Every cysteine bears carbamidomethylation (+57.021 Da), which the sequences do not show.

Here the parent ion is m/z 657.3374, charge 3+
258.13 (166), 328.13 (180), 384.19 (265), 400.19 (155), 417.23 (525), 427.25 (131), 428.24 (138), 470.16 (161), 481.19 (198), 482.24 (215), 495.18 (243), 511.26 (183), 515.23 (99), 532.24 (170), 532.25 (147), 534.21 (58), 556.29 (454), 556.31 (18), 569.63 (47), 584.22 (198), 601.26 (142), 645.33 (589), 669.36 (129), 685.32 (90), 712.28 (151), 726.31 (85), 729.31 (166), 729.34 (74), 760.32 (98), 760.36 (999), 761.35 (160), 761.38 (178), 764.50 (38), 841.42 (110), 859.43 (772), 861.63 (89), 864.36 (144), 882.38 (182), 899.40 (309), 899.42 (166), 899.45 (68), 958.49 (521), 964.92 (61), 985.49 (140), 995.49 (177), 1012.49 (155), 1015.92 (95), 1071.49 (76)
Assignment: unassigned
Neutral mass: 1968.990 Da

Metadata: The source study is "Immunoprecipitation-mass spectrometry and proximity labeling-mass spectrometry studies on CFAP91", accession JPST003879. The sample is from Mus musculus. Recorded for this sample: method: nanoLC-MS/MS, timsTOF Pro. Digestion was done with trypsin.